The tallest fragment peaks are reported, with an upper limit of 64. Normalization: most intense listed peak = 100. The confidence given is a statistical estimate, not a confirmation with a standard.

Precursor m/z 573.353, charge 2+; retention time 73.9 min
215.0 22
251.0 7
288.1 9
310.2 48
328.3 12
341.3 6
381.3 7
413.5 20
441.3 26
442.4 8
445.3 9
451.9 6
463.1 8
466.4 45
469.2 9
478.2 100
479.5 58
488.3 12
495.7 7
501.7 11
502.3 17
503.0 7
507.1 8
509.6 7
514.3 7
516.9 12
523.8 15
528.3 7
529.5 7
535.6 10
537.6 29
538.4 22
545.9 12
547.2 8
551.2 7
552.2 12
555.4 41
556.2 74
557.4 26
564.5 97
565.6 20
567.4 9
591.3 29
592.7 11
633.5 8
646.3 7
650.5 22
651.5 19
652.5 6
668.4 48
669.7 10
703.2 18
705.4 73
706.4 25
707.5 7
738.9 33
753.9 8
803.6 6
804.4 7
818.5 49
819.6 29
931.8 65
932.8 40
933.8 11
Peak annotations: 215.0: b2; 310.2: b3-H2O; 328.3: b3; 381.3: y3; 441.3: b4; 442.4: b4 13C; 466.4: y8^2+; 478.2: y4; 516.9: y9^2+; 555.4: b5; 564.5: prec-H2O^2+; 591.3: y5; 650.5: b6-H2O; 668.4: b6; 705.4: y6; 706.4: y6 13C; 818.5: y7; 819.6: y7 13C
Best candidate: LTIINLPSFK
Estimated confidence: confident, 99%
Mods: none
Share of listed intensity explained: 49%
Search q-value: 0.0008
Order not shown by the fragments: S8-K10

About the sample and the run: Protease used: trypsin. What were the spectra measured on? LTQ Orbitrap Elite. Fragment tolerance: 0.5 m/z.